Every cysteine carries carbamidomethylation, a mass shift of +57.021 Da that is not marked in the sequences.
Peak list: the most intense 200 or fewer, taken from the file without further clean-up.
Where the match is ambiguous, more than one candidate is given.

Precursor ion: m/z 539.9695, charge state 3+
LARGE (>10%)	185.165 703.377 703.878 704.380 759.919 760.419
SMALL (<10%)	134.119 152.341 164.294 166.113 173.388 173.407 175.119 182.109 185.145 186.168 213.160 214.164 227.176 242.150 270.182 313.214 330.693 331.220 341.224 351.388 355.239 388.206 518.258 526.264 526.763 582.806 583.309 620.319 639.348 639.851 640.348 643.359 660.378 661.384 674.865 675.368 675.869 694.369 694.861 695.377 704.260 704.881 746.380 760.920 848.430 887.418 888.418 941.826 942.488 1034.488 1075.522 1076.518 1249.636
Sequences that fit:
* VIGAILFEDTIDRR	99%
Mods: none; Chemical formula: C72H120N20O22; Explained intensity: 92%; Backbone bonds with an ion: 10 of 13; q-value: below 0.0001; From protein: fructose-bisphosphate aldolase (fda1, A0A0D8FXD3); Location: 68-81; Precursor neutral mass: 1616.887 Da
Fragment ions: y2²⁺ (166.113); y1 (175.119); a2 (185.165); a2 isotope (186.168); b2 (213.160); b2 isotope (214.164); IL internal (227.176); IGA internal (242.150); b3 (270.182); y5²⁺ (330.693); y2 (331.220); y6²⁺ (388.206); y8²⁺ (526.264); y8²⁺ isotope (526.763); y9²⁺ (582.806); y9²⁺ isotope (583.309); y10²⁺ (639.348); y10²⁺ isotope (639.851); y10²⁺ 2nd isotope (640.348); y5-NH3 (643.359); y5 (660.378); y5 isotope (661.384); y11²⁺ (674.865); y11²⁺ isotope (675.368); y11²⁺ 2nd isotope (675.869); y12-H2O²⁺ (694.369); y12-NH3²⁺ (694.861); y12²⁺ (703.377); y12²⁺ isotope (703.878); y12²⁺ 2nd isotope (704.380); y12²⁺ 3rd isotope (704.881); y13²⁺ (759.919); y13²⁺ isotope (760.419); y13²⁺ 2nd isotope (760.920); y7-NH3 (887.418); y7-NH3 isotope (888.418); y8-NH3 (1034.488)

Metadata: The sample was taken from Ferrimicrobium acidiphilum DSM 19497. Conditions of this sample: run type: fraction series; strain: DSM 19497; material: cells; fraction: basic reverse phase fraction 01. The digestion used trypsin. The measurements used Orbitrap Fusion as the mass spectrometer and HCD for fragmentation.